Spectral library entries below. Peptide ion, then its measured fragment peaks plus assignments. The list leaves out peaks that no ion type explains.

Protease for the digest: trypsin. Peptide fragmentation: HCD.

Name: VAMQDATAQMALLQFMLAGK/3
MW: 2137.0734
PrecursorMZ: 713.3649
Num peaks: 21
147.11 235 y1
171.11 213 b2
186.12 196 y2-H2O
204.13 527 y2
242.15 480 internal-LAG
275.17 897 y3
388.26 540 y4
446.17 184 internal-AMQD
519.30 500 y5
666.36 870 y6
699.31 502 b7-H2O
717.33 257 b7
777.40 488 y7-NH3
788.35 318 b8
794.42 887 y7
907.51 999 y8
916.42 993 b9
1020.59 726 y9
1047.46 318 b10
1091.63 438 y10
1118.50 302 b11
Probability: 99%

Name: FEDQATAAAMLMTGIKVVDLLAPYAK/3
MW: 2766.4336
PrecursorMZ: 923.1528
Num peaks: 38
173.09 43 internal-AT
200.14 47 y2-H2O
218.15 151 y2
233.13 81 internal-PY-CO
244.09 306 internal-DQ
249.12 606 a2
261.12 85 internal-PY
277.12 536 b2
315.13 123 internal-DQA
315.17 54 internal-ATAA
332.16 183 internal-APY
355.12 57 internal-EDQ-H2O
373.14 41 internal-EDQ
392.15 340 b3
478.27 999 y4
520.21 41 b4
549.30 233 y5
574.21 47 b5-NH3
591.24 74 b5
775.47 70 y7
809.96 59 y15++
816.35 46 b8-H2O
890.50 81 y8
967.55 66 y18++
989.57 64 y9
1003.07 236 y19++
1038.59 272 y20++
1088.62 149 y10
1089.10 253 y21++
1089.61 485 y21++ M+1
1124.63 85 y22++
1216.73 190 y11
1217.74 197 y11 M+1
1386.83 149 y13
1387.83 170 y13 M+1
1487.87 205 y14
1618.93 53 y15
1732.00 74 y16
Probability: 99%

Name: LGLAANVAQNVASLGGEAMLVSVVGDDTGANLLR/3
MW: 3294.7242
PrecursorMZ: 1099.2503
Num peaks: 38
175.12 109 y1
244.09 58 internal-GGE
288.20 66 y2
315.13 90 internal-GGEA
401.29 44 y3
515.33 78 y4
523.29 75 b6-NH3
540.31 47 b6
622.35 163 b7-NH3
639.38 160 b7
643.39 116 y6
710.42 82 b8
744.44 312 y7
838.48 110 b9
859.46 204 y8
952.52 98 b10
974.49 252 y9
1013.50 60 y10-H2O
1031.51 999 y10
1051.59 200 b11
1105.59 57 b12-NH3
1112.56 42 y11-H2O
1113.57 48 y11-H2O M+1
1122.63 208 b12
1130.58 917 y11
1191.65 83 b13-H2O
1209.65 87 b13
1211.63 43 y12-H2O
1229.65 194 y12
1298.67 53 y13-H2O
1304.73 81 b14-H2O
1316.68 466 y13
1322.75 80 b14
1415.75 218 y14
1528.84 71 y15
1529.85 93 y15 M+1
1636.87 47 b18
1637.87 67 b18 M+1
Probability: 99%

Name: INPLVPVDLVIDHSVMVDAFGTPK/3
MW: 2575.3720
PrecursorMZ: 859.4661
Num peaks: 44
147.11 45 y1
169.13 61 internal-VP-CO
183.15 419 internal-PL-CO
197.13 45 internal-VP
200.14 44 a2
211.11 84 b2-NH3
211.14 834 internal-PL
212.10 42 internal-NP
226.15 65 y2-H2O
228.13 323 b2
244.17 330 y2
308.16 51 b3-NH3
310.21 334 internal-PLV
312.15 256 internal-PVD
325.19 217 b3
328.19 45 y3-NH3
384.22 50 y4-H2O
402.24 44 y4
410.28 63 a4
421.24 66 b4-NH3
424.25 77 internal-NPLV
425.24 255 internal-PVDL
438.27 107 b4
520.31 58 b5-NH3
524.31 229 internal-PVDLV
537.34 65 b5
549.30 46 y5
620.34 134 y6
637.39 66 internal-PVDLVI
834.43 60 y8
864.95 50 y16++
922.47 78 y17++
965.47 105 y9
1011.52 145 y19-H2O++
1020.53 731 y19++
1021.03 999 y19++ M+1
1064.55 77 y10
1070.06 162 y20++
1151.58 132 y11
1175.13 97 y22++
1288.64 163 y12
1403.66 166 y13
1516.74 186 y14
1615.81 62 y15
Probability: 99%

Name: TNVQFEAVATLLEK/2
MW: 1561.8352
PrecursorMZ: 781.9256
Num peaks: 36
147.11 48 y1
186.12 30 internal-NV-CO
188.10 48 a2
198.09 45 b2-H2O
199.07 47 b2-NH3
214.12 27 internal-NV
216.10 999 b2
228.13 122 internal-VQ
258.15 45 y2-H2O
259.11 27 internal-FE-H2O
276.16 53 y2
277.12 33 internal-FE
287.17 34 a3
297.16 33 b3-H2O
298.14 52 b3-NH3
315.17 330 b3
342.18 35 internal-NVQ
348.16 44 internal-FEA
375.20 27 internal-VQF
389.24 111 y3
426.20 62 b4-NH3
443.23 78 b4
502.32 108 y4
573.27 47 b5-NH3
590.29 27 b5
603.37 161 y5
615.84 70 y11-H2O++
674.41 212 y6
773.48 170 y7
844.52 258 y8
973.56 318 y9
1120.63 466 y10
1230.68 50 y11-H2O
1231.66 148 y11-NH3
1248.69 228 y11
1347.75 78 y12
Probability: 99%